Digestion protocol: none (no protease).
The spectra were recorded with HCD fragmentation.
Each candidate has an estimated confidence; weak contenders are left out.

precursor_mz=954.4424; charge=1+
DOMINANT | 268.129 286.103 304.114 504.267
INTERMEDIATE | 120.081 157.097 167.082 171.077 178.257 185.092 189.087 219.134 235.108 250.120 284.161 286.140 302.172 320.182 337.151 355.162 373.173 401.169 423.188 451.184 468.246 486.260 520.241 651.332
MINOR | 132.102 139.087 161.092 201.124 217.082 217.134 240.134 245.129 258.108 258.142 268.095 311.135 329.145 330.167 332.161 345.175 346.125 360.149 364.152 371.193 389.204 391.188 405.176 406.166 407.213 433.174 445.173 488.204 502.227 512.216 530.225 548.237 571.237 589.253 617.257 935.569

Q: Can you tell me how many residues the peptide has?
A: It contains 9 residues.

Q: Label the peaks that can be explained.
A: {"132.10": "y1 +I", "219.13": "y2 +S", "320.18": "y3 +T", "407.21": "y4 +S", "504.27": "y5 +P", "651.33": "y6 +F", "189.09": "b2 +ST", "304.11": "b3 +D", "451.18": "b4 +F", "548.24": "b5 +P", "201.12": "y2-H2O", "302.17": "y3-H2O", "389.20": "y4-H2O", "486.26": "y5-H2O", "433.17": "b4-H2O", "530.23": "b5-H2O", "617.26": "b6-H2O", "161.09": "a2", "423.19": "a4", "520.24": "a5", "268.13": "PST-H2O internal", "286.14": "PST internal", "332.16": "FPS internal", "364.15": "TDF internal", "373.17": "PSTS internal", "120.08": "immonium F"}

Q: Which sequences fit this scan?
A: STDFPSTSI
Estimated confidence: 99%